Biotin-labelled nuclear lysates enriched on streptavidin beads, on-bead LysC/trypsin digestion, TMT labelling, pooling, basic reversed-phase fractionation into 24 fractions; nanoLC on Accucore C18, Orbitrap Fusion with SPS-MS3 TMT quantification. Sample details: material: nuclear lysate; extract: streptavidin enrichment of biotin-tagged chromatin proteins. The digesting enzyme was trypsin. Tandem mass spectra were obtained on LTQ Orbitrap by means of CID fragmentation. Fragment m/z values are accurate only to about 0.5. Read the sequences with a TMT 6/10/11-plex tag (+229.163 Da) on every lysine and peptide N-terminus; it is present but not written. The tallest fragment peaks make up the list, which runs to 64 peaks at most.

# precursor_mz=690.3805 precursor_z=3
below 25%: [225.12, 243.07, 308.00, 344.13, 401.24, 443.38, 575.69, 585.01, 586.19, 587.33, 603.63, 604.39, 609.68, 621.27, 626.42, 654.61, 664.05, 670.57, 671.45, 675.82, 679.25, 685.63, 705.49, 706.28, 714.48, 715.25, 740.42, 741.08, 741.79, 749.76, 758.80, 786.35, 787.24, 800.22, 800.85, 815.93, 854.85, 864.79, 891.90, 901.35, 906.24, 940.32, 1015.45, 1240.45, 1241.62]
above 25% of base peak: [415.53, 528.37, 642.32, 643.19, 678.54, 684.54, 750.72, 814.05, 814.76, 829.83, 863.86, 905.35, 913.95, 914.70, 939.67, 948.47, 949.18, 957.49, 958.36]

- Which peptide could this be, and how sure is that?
  KIEPELDGSAQVTSH
Confidence: 0.99

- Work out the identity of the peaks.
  {"225.12": "y2-H2O+", "243.07": "y2+", "344.13": "y3+", "415.53": "b3++", "443.38": "y4+", "528.37": "b5++", "585.01": "b6++", "587.33": "b1+", "621.27": "y12++", "642.32": "y6+", "684.54": "prec-H2O+++", "705.49": "b9-H2O++", "714.48": "b9++", "741.08": "b10-H2O++", "741.79": "y14++", "749.76": "b10++", "786.35": "y8+", "787.24": "y8+ iso1", "814.05": "b11++", "863.86": "b12++", "901.35": "y9+", "913.95": "b13++", "957.49": "b14++", "1240.45": "y12+", "1241.62": "y12+ iso1"}

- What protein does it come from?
  Glucose-6-phosphate isomerase (GPI, P06744), residues 524 to 538.

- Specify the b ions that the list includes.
  b1, b3, b5, b6, b9, b10, b11, b12, b13 and b14.

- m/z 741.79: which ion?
  m/z 741.79 is assigned as y14++, that is, the last 14 residues (IEPELDGSAQVTSH), charge 2+.